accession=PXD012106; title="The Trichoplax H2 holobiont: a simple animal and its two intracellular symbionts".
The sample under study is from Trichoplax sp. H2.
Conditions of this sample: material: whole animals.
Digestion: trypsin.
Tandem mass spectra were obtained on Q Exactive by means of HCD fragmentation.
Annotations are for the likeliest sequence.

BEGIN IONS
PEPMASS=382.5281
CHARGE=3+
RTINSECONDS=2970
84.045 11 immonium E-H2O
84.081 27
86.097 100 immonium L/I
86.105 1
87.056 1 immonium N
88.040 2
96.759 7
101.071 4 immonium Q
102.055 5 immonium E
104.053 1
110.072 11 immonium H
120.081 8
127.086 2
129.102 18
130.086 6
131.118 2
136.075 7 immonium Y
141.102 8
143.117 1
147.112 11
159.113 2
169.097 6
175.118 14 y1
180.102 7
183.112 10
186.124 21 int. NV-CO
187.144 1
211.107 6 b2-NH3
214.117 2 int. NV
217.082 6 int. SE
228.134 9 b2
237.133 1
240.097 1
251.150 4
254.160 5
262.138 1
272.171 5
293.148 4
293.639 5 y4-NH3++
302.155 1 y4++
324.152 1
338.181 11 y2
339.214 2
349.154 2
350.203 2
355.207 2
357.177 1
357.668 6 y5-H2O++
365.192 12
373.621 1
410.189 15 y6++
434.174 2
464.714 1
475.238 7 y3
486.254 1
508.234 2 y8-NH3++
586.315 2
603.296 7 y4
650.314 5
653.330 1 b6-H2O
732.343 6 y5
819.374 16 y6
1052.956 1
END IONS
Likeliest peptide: LNVSEQHYR (confidence 99%)
Monoisotopic mass: 1144.5625 Da
Mass error: -0.0 ppm
Share of listed intensity explained: 61%
Bonds covered: 7 of 8
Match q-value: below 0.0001
Order not shown by the fragments: L1-N2